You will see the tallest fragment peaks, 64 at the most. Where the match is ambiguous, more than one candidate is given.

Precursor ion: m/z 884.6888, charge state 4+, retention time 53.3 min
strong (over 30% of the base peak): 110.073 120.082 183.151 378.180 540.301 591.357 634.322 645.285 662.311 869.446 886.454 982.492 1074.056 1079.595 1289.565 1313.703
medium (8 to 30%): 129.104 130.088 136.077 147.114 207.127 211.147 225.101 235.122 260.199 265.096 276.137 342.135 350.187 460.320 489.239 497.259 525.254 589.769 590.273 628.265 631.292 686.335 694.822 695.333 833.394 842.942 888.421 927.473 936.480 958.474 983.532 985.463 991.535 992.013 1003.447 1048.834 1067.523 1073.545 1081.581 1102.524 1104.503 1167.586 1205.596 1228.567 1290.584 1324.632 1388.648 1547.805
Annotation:
147.114 → y1
260.199 → y2
460.320 → y4
591.357 → y5
869.446 → y7
1079.595 → y9
540.301 → y9^2
1313.703 → y11
1547.805 → y13
842.942 → y14^2
886.454 → y15^2
1073.545 → y18^2
833.394 → b14^2
129.104 → y1-H2O
130.088 → y1-NH3
927.473 → y16-NH3^2
342.135 → int PED
489.239 → int PLYD
628.265 → int PEDTGQ
110.073 → imm H
120.082 → imm F
136.077 → imm Y
ID: (ac)-HSLFHPEDTGQVFQVSHSFPHPLYDMSLLK [probable, 90%]
Monoisotopic mass: 3534.7031 Da; Precursor error: +6.5 ppm; Share of listed intensity explained: 42%; Species: Homo sapiens; Precursor neutral mass: 3534.726 Da; Order not shown by the fragments: H1-V12, F13-Q14, S18-F19, P20-H21, P22-L23, Y24-D25, S27-L28

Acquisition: The sample analysed here came from Homo sapiens. Enzyme: trypsin. Fragmentation: HCD.